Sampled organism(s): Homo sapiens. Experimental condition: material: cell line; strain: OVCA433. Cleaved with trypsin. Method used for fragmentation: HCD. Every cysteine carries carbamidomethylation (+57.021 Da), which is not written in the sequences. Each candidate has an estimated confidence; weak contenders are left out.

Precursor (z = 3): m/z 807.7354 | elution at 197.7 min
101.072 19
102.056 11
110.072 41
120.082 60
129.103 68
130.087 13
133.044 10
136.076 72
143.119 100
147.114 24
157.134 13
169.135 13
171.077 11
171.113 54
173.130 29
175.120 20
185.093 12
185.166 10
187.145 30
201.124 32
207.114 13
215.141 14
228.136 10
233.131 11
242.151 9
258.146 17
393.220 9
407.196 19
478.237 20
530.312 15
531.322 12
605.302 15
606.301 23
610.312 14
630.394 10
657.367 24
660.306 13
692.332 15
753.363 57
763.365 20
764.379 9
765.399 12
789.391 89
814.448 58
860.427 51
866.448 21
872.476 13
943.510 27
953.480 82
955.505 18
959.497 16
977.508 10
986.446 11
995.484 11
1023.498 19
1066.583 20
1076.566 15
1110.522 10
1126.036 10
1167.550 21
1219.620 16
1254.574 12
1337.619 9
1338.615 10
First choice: AVTGYRDPYSGSTISLFQAMQ[Deamidated]K (0.99)
Modifications: deamidation on Q21 | Calculated monoisotopic mass: 2420.1682 Da | Precursor error: +6.7 ppm | Matched intensity: 59% | Organism: Homo sapiens | Measured neutral mass: 2420.184 Da | Residues the ladder does not order: A1-V2, T3-D7, T13-I14, M20-Q21
Matched peaks: {"143.119": "a2", "953.480": "y8", "136.076": "Imm-Y", "129.103": "y1-H2O", "120.082": "Imm-F", "753.363": "y6", "171.113": "b2", "860.427": "b8", "201.124": "int(VT)", "187.145": "int(TI-CO)", "173.130": "int(VT-CO)", "147.114": "y1", "606.301": "y5", "866.448": "y7", "1167.550": "b11", "763.365": "b7", "478.237": "y4", "101.072": "Imm-Q", "407.196": "y3", "1023.498": "b9", "258.146": "y2-H2O", "215.141": "int(TI)", "130.087": "y1-NH3", "1254.574": "b12", "1338.615": "b13-NH3", "1126.036": "y20++", "1110.522": "b10", "1337.619": "b13-H2O"}